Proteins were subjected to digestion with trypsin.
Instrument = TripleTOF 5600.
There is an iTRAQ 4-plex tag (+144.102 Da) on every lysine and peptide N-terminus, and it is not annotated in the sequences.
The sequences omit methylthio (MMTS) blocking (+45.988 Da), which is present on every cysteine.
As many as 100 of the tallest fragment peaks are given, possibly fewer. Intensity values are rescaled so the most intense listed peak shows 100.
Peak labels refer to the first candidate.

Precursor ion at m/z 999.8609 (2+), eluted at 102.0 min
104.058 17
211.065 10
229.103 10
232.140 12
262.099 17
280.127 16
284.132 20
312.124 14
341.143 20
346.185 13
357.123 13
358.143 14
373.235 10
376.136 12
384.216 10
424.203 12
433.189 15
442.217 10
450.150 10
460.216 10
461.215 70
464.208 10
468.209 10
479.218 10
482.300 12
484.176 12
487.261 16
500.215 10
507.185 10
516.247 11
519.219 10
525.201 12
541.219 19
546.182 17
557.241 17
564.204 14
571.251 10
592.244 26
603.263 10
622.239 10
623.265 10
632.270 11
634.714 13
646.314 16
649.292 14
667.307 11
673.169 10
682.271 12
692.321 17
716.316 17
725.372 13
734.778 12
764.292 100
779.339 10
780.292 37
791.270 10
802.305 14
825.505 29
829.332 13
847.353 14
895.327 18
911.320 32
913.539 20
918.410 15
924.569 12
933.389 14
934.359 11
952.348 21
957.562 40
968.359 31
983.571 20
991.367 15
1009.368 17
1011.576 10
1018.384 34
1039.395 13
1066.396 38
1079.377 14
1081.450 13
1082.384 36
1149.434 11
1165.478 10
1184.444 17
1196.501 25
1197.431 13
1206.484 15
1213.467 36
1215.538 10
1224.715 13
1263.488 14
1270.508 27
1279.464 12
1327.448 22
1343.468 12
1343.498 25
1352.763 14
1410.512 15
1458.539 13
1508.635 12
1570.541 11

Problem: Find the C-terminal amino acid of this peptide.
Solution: F, that is, phenylalanine.

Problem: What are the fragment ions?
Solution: 764.29 b7, 461.22 b4, 1066.40 b11, 592.24 b5, 952.35 b9, 895.33 b8, 1009.37 b10, 280.13 y3, 991.37 p-NH3(2+), 1197.43 b12, 346.19 b3, 1458.54 b15, 232.14 b1, 484.18 y5, 1343.47 y16-CH4SO, 934.36 b9-H2O

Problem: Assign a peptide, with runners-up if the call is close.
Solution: SGGDMGDMGGGMGGM(+15.99)GGM(+15.99)GGF (prob. 0.85); SGGDMGDMGGGM(+15.99)GGM(+15.99)GGMGGF (prob. 0.10)

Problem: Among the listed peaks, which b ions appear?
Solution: b1, b3, b4, b5, b7, b8, b9, b10, b11, b12 and b15.

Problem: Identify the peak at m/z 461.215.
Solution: At m/z 461.215 the ion is b4, which denotes the first 4 residues (SGGD), charge 1+.

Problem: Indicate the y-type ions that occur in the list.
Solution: y3 and y5.